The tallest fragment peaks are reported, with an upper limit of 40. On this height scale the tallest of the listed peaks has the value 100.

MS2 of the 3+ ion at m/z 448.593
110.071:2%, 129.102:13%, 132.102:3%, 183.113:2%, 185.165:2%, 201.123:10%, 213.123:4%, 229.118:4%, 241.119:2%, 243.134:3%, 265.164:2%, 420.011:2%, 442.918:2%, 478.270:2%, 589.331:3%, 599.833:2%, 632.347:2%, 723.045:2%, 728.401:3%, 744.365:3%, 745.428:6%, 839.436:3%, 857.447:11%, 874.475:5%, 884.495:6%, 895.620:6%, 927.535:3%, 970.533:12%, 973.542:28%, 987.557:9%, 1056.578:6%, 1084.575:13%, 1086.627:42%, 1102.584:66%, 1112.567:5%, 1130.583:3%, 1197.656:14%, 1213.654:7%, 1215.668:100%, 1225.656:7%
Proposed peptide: KEVLERTRAEL, probability 0.99
Mods: none; Formula: C57H102N18O19; Share of listed intensity explained: 55%; Bonds covered: 7 of 10; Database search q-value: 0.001; Protein: HLA class II histocompatibility antigen, DQ beta 1 chain (HLA-DQB1, P01920); Taxon: Homo sapiens; Measured neutral mass: 1342.757 Da
Fragment assignments: [(132.102, "y1"), (201.123, "internal EV-CO"), (229.118, "internal EV"), (241.119, "b2-NH3"), (243.134, "y2-H2O"), (442.918, "parent-NH3^3+"), (589.331, "y5"), (728.401, "y6-NH3"), (745.428, "y6"), (857.447, "y7-NH3"), (874.475, "y7"), (970.533, "y8-NH3"), (987.557, "y8"), (1086.627, "y9"), (1197.656, "y10-H2O"), (1215.668, "y10")]

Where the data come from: The sample derives from Homo sapiens. Recorded for this sample: material: lung tumor tissue; clinical group: non-small cell lung carcinoma; extract: MHC class I immunoprecipitation (W6/32), eluted peptides. The analysis was done without digesting the sample with a protease. Measurements were performed with orbitrap as the instrument.